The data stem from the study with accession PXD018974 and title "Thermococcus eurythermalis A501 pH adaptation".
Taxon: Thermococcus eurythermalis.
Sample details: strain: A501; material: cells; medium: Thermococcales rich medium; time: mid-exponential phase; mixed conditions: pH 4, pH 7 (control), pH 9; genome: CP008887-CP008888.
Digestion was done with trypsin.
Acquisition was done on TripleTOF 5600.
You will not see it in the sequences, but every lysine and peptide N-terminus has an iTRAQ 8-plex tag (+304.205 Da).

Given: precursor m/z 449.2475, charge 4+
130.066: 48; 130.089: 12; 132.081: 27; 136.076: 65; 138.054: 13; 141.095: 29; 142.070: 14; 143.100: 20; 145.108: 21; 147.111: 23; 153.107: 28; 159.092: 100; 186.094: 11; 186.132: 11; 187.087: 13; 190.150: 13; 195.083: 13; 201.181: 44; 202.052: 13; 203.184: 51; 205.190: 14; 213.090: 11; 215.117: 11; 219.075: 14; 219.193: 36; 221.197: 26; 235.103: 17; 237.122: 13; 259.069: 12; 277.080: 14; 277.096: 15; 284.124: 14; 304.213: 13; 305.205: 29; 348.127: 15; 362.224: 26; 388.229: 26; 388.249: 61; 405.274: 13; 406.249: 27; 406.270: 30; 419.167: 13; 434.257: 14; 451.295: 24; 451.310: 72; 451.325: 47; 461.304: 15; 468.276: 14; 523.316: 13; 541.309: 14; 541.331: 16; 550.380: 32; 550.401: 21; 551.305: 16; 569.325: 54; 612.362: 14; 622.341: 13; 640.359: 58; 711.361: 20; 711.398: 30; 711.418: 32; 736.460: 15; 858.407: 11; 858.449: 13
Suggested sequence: TYAAM(+15.99)EAWVK
Conf.: almost certain
Modified residues: oxidation on M5 | Chemical formula: C68[13C]14H128N18[15N]2O22S | Theoretical neutral mass: 1792.9643 Da | Error: -1.9 ppm | Cleavages seen: 8 of 9 | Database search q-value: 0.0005 | Source protein: S-layer protein (TEU_07190, A0A097QUH3) | Organism: Thermococcus eurythermalis | Order not shown by the fragments: E6-A7
Annotated peaks: 451.325 (y1) | 550.380 (y2) | 736.460 (y3) | 406.270 (b1) | 569.325 (b2) | 640.359 (b3) | 711.398 (b4) | 858.449 (b5) | 551.305 (b2-H2O) | 622.341 (b3-H2O) | 541.331 (a2) | 612.362 (a3) | 348.127 (int. AM(+15.99)E) | 419.167 (int. AAM(+15.99)E) | 136.076 (Imm-Y) | 159.092 (Imm-W)